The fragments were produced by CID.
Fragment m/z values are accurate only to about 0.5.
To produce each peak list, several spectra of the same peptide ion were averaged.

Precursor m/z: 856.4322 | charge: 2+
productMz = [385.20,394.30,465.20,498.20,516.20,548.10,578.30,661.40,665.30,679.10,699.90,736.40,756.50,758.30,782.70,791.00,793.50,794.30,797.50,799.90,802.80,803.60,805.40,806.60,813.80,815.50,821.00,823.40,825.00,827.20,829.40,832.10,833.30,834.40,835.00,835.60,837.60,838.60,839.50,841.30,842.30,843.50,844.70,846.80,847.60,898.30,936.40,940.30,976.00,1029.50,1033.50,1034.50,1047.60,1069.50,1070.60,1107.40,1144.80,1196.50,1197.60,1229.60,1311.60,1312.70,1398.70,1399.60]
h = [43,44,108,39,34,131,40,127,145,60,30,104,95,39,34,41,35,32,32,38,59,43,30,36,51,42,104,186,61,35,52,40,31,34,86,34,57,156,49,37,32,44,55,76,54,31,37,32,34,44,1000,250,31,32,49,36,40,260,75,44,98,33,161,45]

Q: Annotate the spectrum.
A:
- 394.30: y(3)
- 465.20: y(4)
- 578.30: y(5)
- 665.30: y(6)
- 736.40: y(7)
- 823.40: y(8)
- 936.40: y(9)
- 1033.50: y(10)
- 1196.50: y(11)
- 1311.60: y(12)
- 1398.70: y(13)
- 699.90: y(13)²⁺
- 756.50: y(14)²⁺
- 799.90: y(15)²⁺
- 516.20: b(5)
- 1047.60: b(10)
- 805.40: y(8)-H2O
- 498.20: b(5)-H2O
- 661.40: b(6)-H2O
- 758.30: b(7)-H2O
- 1029.50: b(10)-H2O
- 1229.60: b(12)-H2O
- 1034.50: y(10) M+1
- 1197.60: y(11) M+1
- 1312.70: y(12) M+1
- 1399.60: y(13) M+1

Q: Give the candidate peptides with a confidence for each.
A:
- ISISDYPLSASIAC(cam)SK	confident

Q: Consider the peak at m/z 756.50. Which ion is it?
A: What appears at m/z 756.50 is y(14)²⁺, namely the last 14 residues (ISDYPLSASIACSK), charge 2+.

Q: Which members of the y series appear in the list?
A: y3, y4, y5, y6, y7, y8, y9, y10, y11, y12, y13, y14 and y15.

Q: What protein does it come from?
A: Ribosomal RNA small subunit methyltransferase mra1 (mra1, Q10107), residues 332 to 347.

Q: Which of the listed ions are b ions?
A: b5 and b10.